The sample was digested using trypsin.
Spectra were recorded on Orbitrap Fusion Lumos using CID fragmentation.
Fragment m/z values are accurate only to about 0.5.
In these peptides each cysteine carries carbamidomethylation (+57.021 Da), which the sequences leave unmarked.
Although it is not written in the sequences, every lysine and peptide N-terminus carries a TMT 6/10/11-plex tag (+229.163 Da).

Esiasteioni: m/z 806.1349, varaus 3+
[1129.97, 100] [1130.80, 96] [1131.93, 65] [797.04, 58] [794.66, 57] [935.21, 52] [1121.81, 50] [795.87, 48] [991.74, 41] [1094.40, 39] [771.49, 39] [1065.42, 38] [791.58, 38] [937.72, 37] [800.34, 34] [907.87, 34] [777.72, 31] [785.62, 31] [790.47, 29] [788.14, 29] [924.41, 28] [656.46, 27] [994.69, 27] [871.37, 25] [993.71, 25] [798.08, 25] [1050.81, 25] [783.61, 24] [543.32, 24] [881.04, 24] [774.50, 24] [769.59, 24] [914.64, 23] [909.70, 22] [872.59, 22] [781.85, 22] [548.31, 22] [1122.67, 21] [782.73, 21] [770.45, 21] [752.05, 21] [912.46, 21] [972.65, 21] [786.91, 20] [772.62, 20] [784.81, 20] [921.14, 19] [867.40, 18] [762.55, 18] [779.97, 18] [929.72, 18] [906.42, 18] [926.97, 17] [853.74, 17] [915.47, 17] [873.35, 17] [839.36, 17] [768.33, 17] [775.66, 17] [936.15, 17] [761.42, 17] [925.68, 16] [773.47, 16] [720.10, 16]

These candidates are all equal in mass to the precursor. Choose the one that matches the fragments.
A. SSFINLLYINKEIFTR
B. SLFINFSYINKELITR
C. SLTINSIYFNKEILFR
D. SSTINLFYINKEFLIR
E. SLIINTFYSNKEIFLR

It's E: SLIINTFYSNKEIFLR.

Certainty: confident
Peaks accounted for: 543.32 -> b3, 548.31 -> y4, 656.46 -> b4, 800.34 -> prec-H2O^3+, 881.04 -> y12^2+, 935.21 -> b12^2+, 937.72 -> y13^2+, 991.74 -> b13^2+, 1050.81 -> y15^2+, 1065.42 -> b14^2+, 1121.81 -> b15^2+